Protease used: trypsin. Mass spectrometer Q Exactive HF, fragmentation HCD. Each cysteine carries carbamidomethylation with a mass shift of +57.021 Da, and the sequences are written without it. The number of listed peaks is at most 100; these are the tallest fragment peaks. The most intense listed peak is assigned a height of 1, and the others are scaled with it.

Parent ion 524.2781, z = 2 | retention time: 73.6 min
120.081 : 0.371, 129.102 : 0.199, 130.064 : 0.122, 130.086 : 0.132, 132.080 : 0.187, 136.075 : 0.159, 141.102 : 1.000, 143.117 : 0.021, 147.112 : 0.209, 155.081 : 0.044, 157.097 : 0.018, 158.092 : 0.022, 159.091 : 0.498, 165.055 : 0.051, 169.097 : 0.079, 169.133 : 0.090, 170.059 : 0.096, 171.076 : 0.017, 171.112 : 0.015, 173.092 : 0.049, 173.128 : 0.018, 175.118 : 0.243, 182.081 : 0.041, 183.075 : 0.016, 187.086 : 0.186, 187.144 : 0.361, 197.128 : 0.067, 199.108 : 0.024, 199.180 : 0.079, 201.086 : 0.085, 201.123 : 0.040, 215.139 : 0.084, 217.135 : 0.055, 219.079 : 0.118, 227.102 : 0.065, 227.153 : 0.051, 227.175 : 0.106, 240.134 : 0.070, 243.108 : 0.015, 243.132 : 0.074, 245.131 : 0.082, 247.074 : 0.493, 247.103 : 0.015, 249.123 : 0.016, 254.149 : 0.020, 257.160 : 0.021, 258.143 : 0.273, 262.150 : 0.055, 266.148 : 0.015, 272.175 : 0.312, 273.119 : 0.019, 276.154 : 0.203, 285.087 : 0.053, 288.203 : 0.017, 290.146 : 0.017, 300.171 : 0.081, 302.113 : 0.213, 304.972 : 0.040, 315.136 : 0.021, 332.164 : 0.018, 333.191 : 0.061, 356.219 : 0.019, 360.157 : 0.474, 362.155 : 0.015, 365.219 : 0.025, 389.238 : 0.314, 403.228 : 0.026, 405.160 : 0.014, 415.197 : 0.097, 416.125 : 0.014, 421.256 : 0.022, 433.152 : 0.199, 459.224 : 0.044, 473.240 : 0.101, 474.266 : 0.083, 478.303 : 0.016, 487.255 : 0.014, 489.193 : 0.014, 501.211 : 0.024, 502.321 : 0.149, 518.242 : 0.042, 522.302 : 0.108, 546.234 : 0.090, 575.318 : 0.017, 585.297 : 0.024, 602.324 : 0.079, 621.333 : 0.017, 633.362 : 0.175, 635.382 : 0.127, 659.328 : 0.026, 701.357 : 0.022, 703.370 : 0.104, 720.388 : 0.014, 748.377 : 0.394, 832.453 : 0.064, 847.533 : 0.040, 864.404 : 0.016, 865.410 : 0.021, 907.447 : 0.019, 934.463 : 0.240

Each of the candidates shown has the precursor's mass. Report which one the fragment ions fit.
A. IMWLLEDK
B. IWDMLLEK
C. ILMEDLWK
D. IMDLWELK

It's B: IWDMLLEK.

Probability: 0.99
Ions assigned: 129.102 is y1-H2O, 130.086 is y1-NH3, 147.112 is y1, 159.091 is imm. W, 258.143 is y2-H2O, 272.175 is a2, 276.154 is y2, 300.171 is b2, 356.219 is internal-LLE, 360.157 is internal-DML, 389.238 is y3, 415.197 is b3, 433.152 is internal-WDM, 459.224 is y7-NH3++, 473.240 is internal-DMLL, 487.255 is internal-MLLE, 502.321 is y4, 518.242 is a4, 546.234 is b4, 633.362 is y5, 659.328 is b5, 748.377 is y6, 934.463 is y7
Probable co-eluting peptide: EAVLLTFVR [z=2] - 175.118 is y1, 201.086 is b2, 421.256 is y3, 522.302 is y4, 635.382 is y5, 847.533 is y7